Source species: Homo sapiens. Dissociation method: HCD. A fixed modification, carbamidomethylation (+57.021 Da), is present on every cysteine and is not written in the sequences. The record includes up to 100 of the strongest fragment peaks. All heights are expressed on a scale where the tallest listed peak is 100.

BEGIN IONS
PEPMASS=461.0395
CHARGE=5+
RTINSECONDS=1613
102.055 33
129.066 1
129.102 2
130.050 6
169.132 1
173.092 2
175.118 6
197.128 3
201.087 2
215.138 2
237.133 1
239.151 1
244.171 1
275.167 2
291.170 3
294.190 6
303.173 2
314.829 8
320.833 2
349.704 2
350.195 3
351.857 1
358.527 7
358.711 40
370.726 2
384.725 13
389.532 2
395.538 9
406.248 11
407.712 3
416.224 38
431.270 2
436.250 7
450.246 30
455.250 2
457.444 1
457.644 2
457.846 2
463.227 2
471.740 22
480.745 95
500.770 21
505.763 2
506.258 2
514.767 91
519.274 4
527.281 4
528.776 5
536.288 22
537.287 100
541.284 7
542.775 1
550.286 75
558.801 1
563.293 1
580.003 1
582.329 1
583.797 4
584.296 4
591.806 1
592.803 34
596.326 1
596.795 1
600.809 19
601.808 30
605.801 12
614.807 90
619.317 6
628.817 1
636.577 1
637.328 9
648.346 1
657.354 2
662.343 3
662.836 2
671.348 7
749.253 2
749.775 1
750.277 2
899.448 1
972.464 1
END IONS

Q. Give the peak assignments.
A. 175.118: y1 +R; 303.173: y2 +Q; 431.270: y3 +K; 294.190: y4^2 +R; 358.711: y5^2 +E; 416.224: y6^2 +D; 480.745: y7^2 +E; 320.833: y7^3; 537.287: y8^2 +L; 358.527: y8^3; 601.808: y9^2 +E; 637.328: y10^2 +A; 384.725: b6^2; 450.246: b7^2 +M; 514.767: b8^2 +E; 550.286: b9^2 +A; 614.807: b10^2 +E; 671.348: b11^2 +L; 349.704: y5-18^2; 350.195: y5-17^2; 407.712: y6-17^2; 471.740: y7-18^2; 528.776: y8-17^2; 592.803: y9-18^2; 628.817: y10-17^2; 239.151: b2-17; 505.763: b8-18^2; 506.258: b8-17^2; 541.284: b9-18^2; 605.801: b10-18^2; 662.343: b11-18^2; 662.836: b11-17^2; 173.092: int. EA-28; 201.087: int. EA; 102.055: immonium E

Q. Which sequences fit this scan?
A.
#1 VRQVREMEAELEDERKQR [99%]

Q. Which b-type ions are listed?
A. b6, b7, b8, b9, b10 and b11.